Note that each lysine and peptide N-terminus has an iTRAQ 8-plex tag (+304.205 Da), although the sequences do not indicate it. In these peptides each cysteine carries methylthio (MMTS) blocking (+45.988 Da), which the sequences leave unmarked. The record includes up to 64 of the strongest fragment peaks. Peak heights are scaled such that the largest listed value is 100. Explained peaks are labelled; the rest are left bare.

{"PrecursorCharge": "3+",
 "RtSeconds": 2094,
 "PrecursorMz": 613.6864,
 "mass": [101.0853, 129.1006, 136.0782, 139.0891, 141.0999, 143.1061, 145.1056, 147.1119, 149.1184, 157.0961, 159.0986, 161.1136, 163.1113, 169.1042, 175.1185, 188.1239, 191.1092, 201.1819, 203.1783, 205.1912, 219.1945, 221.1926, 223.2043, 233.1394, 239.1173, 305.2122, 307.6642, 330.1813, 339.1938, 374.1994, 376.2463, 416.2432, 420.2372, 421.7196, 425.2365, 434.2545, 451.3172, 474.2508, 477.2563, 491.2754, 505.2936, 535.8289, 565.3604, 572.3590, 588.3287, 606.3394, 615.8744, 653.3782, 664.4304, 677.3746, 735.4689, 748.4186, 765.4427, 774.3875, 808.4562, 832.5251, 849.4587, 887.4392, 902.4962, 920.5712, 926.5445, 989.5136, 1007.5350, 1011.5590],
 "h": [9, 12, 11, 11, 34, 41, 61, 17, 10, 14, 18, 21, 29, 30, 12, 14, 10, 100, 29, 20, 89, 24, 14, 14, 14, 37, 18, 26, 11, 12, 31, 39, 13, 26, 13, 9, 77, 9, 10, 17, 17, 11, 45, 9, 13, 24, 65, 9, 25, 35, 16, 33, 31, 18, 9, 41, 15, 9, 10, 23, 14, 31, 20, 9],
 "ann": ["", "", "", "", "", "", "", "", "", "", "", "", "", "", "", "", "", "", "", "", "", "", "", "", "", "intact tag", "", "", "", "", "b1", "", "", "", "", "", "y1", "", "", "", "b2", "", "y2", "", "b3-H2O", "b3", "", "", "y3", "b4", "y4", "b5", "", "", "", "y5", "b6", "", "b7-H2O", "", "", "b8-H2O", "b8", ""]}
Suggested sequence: AETAATASPAVNK - 99%
Elemental formula: C65[13C]14H135N21[15N]2O26
Intensity explained: 31%
Measured neutral mass: 1838.037 Da
Stretches of unproven order: A7-S8

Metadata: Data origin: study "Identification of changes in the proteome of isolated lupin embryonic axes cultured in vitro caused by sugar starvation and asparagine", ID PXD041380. Species listed for the study: Lupinus albus and Lupinus mutabilis. Recorded for this sample: material: embryonic axes; time: 96 h in vitro culture; medium: Heller medium. The digest was prepared with trypsin. The spectra were recorded on Q Exactive.